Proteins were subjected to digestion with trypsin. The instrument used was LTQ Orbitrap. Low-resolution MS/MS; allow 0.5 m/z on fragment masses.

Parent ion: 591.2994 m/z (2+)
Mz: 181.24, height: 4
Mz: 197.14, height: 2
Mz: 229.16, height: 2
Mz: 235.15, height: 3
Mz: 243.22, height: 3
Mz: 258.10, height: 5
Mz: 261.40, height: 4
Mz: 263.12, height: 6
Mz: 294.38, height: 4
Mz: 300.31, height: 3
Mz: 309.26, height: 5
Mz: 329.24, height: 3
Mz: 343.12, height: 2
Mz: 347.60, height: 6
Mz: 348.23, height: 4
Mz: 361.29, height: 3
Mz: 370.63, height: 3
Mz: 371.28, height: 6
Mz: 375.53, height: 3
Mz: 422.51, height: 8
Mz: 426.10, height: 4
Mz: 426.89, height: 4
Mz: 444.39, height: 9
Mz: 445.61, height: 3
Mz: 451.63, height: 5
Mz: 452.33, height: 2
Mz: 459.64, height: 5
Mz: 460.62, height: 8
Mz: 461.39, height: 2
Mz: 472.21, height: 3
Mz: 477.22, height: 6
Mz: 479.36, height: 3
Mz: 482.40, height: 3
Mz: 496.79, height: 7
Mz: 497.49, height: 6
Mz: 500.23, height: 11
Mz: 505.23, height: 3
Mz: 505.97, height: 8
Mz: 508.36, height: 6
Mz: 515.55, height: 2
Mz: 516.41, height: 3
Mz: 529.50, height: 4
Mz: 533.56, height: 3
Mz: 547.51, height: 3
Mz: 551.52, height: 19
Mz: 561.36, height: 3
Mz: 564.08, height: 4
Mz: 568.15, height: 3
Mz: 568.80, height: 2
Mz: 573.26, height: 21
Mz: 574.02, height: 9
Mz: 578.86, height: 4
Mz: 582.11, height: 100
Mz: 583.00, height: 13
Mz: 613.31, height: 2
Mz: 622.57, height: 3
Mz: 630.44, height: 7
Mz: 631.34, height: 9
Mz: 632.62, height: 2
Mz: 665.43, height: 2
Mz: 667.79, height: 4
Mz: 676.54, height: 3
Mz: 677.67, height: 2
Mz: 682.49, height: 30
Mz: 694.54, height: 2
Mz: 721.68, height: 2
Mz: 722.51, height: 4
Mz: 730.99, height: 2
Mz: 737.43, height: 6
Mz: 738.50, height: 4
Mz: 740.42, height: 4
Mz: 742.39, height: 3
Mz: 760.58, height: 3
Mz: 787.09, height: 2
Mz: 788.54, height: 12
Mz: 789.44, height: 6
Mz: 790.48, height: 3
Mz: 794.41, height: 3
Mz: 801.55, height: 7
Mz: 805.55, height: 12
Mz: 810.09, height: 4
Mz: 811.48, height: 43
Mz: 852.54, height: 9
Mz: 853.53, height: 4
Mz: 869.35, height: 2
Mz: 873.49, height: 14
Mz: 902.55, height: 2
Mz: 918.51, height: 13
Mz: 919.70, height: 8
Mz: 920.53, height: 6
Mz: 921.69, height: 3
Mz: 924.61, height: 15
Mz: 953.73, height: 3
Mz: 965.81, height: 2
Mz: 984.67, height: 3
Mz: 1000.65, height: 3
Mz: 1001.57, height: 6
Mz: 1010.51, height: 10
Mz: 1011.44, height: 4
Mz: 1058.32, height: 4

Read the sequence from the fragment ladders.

Given a precursor m/z of 591.2994 and a charge of 2+, the neutral mass equals 1180.584 Da.

From a start of water plus a proton (19.018), the y ions read from the C-terminal end:
y? 181.24: +162.22 = residues left unassigned
y? 309.26: +128.02 = K/Q
y? 422.51: +113.25 = L/I
y? 551.52: +129.01 = E
y? 682.49: +130.97 = M
y? 811.48: +128.99 = E
y? 924.61: +113.13 = L/I
Difference between MH+ and the last y ion: 256.98 = possibly A + W, or C(+57.02) + P, or E + K/Q, or R + T

b ladder from the N-terminus, baseline proton = 1.007:
b? 258.10: +257.09 = possibly A + W, or C(+57.02) + P, or E + K/Q, or R + T
b? 371.28: +113.18 = L/I
b? 500.23: +128.95 = E
b? 631.34: +131.11 = M
b? 873.49: +242.15 = possibly E + L/I, or K/Q + N
b? 1001.57: +128.08 = K/Q
Between the last b ion and the whole peptide (MH+ - H2O): 162.01 = residues left unassigned

That gives [257.09 Da]LEMEL(K/Q)[162.22 Da]; these steps do not settle the rest. Each L may be isoleucine.

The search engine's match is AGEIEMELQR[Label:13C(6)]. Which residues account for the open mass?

257.09 = AGE (calculated 257.101)
162.22 = R[Label:13C(6)] (calculated 162.121)
Total: 1180.585 Da calculated, 1180.584 Da from the precursor.

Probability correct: 99%
Fragment assignments: [(582.11, "precursor-H2O²⁺"), (811.48, "y6"), (682.49, "y5"), (551.52, "y4"), (924.61, "y7"), (873.49, "b8"), (500.23, "b5"), (631.34, "b6"), (422.51, "y3"), (371.28, "b4"), (1001.57, "b9"), (309.26, "y2"), (258.10, "b3"), (181.24, "y1"), (482.40, "b5-H2O"), (794.41, "y6-NH3"), (742.39, "b7-H2O"), (613.31, "b6-H2O"), (665.43, "y5-NH3")]